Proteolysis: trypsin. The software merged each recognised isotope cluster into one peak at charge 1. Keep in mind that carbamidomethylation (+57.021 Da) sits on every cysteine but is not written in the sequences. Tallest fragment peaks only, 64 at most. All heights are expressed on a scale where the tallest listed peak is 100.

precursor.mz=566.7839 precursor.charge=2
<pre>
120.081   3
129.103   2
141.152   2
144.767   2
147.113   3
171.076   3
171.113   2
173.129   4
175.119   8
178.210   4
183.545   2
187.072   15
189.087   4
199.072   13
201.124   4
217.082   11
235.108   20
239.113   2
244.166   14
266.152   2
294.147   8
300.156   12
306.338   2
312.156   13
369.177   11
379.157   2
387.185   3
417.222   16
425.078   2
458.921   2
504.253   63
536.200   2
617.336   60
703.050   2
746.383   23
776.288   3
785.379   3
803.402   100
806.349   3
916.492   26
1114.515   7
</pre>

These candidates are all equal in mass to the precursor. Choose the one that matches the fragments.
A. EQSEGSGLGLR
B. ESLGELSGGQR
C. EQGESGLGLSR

Selected: B, ESLGELSGGQR.

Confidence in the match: very strong, 99%
Annotation: 803.402 (y8) | 504.253 (y5) | 617.336 (y6) | 916.492 (y9) | 746.383 (y7) | 417.222 (y4) | 187.072 (int. GE) | 199.072 (b2-H2O) | 312.156 (b3-H2O) | 300.156 (int. LGE) | 217.082 (b2) | 369.177 (b4-H2O) | 175.119 (y1) | 173.129 (int. SL-CO) | 189.087 (a2) | 201.124 (int. SL) | 387.185 (b4) | 785.379 (y8-H2O) | 171.113 (int. LG)